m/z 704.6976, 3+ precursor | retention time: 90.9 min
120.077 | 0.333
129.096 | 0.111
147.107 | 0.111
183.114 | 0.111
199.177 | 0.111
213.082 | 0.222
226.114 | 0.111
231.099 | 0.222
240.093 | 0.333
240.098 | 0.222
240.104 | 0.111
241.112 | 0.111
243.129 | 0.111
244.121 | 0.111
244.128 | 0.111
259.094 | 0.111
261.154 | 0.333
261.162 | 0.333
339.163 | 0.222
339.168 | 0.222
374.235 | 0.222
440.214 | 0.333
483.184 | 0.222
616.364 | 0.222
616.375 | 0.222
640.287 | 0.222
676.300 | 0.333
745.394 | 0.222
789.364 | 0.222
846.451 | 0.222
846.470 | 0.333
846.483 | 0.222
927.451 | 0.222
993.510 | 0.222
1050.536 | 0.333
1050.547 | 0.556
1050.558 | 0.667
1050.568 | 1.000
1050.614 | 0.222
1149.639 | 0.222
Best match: EQVTSMLSSVGFTEELLNK
Confidence: probable, 90%
Elemental formula: C91H150N22O33S
Precursor error: +12.0 ppm
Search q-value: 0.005
Protein: Elongation factor 3 (CHLRE_04g222700v5, A8ISZ1)
Position in protein: 541-559
Measured neutral mass: 2111.071 Da
Order not shown by the fragments: E1-M6, S8-V10, E15-L16, N18-K19
Explained peaks: 240.098 [b2-18], 244.128 [y2-17], 261.154 [y2], 339.168 [b3-18], 374.235 [y3], 440.214 [b4-18], 616.364 [y5], 676.300 [b6], 745.394 [y6], 789.364 [b7], 846.451 [y7], 993.510 [y8], 1050.547 [y9]

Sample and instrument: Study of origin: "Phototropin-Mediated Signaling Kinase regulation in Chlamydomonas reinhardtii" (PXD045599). The sample was prepared from Chlamydomonas reinhardtii. Phosphoproteomics of Chlamydomonas reinhardtii wild type and phototropin mutant cells to find kinases in the phototropin signaling pathway. Cells were dark acclimated and then exposed to blue light. The proteins were cleaved with trypsin. The measurements were made on TripleTOF 5600.